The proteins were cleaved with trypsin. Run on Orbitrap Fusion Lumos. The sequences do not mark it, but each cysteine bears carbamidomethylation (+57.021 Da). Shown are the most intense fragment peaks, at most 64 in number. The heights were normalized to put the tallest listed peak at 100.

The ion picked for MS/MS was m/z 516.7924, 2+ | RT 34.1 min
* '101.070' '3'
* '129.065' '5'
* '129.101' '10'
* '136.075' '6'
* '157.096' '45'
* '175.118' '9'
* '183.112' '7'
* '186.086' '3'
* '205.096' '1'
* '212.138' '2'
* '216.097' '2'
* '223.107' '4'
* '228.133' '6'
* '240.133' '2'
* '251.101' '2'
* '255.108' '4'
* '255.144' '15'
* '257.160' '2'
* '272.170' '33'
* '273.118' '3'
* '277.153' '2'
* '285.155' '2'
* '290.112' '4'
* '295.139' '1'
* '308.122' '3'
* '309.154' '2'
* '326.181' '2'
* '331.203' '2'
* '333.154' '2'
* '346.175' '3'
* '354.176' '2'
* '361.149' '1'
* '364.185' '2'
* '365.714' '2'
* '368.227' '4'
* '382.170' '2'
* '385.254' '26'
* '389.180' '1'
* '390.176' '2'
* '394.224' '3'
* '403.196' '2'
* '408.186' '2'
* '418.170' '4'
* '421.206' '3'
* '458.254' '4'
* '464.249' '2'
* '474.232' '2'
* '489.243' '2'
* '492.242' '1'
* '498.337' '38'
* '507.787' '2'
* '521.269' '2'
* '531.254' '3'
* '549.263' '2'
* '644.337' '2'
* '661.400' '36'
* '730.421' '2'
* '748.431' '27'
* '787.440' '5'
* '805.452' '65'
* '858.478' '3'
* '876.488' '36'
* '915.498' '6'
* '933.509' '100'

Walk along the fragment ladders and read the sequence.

The precursor's neutral mass is 1031.570 Da, given m/z 516.7924 and charge 2+.

y series, read from the C-terminus, beginning at water plus a proton (19.018):
y1 175.118: +156.100 = R
y2 272.170: +97.052 = P
y3 385.254: +113.084 = L/I
y4 498.337: +113.083 = L/I
y5 661.400: +163.063 = Y
y6 748.431: +87.031 = S
y7 805.452: +57.021 = G
y8 876.488: +71.036 = A
y9 933.509: +57.021 = G
From the last y ion to the intact peptide (MH+): 99.07 = V

The b series goes from the N-terminus, and its starting value is a proton (1.007):
b ion 157.096: +156.089 = possibly R, or G + V
b ion 228.133: +71.037 = A
b ion 285.155: +57.022 = G

The matched sequence, VGAGSYLLPR, has a theoretical mass of 1031.576 Da. Telling L from I takes more than these masses.

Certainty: 0.99
Assignments: [(933.509, "y9"), (805.452, "y7"), (157.096, "b2"), (498.337, "y4"), (661.400, "y5"), (876.488, "y8"), (272.170, "y2"), (748.431, "y6"), (385.254, "y3"), (255.144, "y2-NH3"), (129.101, "a2"), (175.118, "y1"), (228.133, "b3"), (915.498, "y9-H2O"), (136.075, "Imm-Y"), (129.065, "int(GA)"), (787.440, "y7-H2O"), (290.112, "int(GSY-H2O)"), (458.254, "y9-H2O²⁺"), (368.227, "y3-NH3"), (223.107, "int(SY-CO)"), (101.070, "int(GA-CO)"), (421.206, "int(GSYL)"), (346.175, "int(SYL-H2O)"), (273.118, "int(GAGS)"), (186.086, "int(GAG)"), (308.122, "int(GSY)"), (394.224, "y7-H2O²⁺"), (216.097, "int(AGS)"), (277.153, "int(YL)"), (354.176, "b5-H2O"), (507.787, "p-H2O²⁺"), (251.101, "int(SY)"), (257.160, "a4"), (365.714, "y6-H2O²⁺"), (285.155, "b4"), (364.185, "int(SYL)"), (730.421, "y6-H2O"), (331.203, "y5²⁺")]